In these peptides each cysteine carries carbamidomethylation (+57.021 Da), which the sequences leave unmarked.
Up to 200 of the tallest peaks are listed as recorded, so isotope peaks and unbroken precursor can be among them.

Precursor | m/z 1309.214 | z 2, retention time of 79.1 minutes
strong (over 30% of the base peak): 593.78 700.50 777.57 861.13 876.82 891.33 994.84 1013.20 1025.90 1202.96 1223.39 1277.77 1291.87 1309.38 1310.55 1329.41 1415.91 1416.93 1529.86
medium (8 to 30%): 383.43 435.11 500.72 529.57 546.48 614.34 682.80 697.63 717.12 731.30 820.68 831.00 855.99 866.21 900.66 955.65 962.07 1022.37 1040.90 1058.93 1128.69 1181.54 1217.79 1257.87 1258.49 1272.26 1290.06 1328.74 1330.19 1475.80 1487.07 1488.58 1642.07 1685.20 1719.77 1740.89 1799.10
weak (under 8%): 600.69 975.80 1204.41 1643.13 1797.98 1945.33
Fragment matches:
y5: 529.57
y6: 600.69
y15: 1415.91
y17: 1642.07
y18: 1740.89
y19: 1797.98
y20: 1945.33
y23²⁺: 1128.69
b7: 820.68
b11: 1202.96
y14 or b13-H2O: 1328.74
y17+i: 1643.13
Peptide call: LM(ox)TDVPFGVLLSGGLDSSLVAAVALR - strong, 90%
Molecular formula: C117H197N29O36S
Calculated monoisotopic mass: 2616.4197 Da
Share of listed intensity explained: 13%
Bonds covered: 8 of 25
Neutral mass: 2616.413 Da
Residues whose order the peaks leave open: L1-T3, D4-P6, S12-V20, A22-R26

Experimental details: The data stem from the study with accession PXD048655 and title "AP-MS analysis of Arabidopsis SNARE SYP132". The sample derives from Arabidopsis thaliana. The sample: material: plasma membrane fraction, GFP-trap co-immunoprecipitate. Protein cleavage by trypsin. Instrument = LTQ Orbitrap Elite; fragmentation = CID. Fragment tolerance: 0.5 m/z.